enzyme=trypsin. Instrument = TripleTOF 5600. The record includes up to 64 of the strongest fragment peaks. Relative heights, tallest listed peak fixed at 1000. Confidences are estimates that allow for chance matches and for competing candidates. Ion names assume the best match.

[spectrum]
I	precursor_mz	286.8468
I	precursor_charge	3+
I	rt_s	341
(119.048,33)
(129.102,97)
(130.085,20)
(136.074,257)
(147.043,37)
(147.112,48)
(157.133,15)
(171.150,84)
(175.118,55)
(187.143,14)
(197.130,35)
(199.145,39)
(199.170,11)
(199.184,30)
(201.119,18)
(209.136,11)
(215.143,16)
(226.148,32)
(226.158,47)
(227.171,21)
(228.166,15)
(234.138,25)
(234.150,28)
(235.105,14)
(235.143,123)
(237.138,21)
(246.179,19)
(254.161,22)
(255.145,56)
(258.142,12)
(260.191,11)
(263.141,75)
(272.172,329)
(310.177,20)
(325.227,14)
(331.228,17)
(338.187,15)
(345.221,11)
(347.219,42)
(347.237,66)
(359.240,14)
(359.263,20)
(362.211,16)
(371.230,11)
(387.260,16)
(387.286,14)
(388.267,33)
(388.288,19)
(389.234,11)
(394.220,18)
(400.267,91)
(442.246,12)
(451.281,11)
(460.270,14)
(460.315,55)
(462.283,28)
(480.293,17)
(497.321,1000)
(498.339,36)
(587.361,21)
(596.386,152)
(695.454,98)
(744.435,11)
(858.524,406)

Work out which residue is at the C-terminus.
Arginine, R.

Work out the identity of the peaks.
y1 +R 175.118
y2 +P 272.172
y3 +K 400.267
y4 +P 497.321
y5 +V 596.386
y6 +V 695.454
b2 +YV 263.141
b3 +V 362.211
b5 +PK 587.361
y2-18 254.161
y2-17 255.145
y4-17 480.293
a2 235.143
prec 858.524
int VV-28 171.150
int VP 197.130
int VV 199.145
immonium Y 136.074

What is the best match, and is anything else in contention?
YVVPKPR
Confidence in the match: 0.99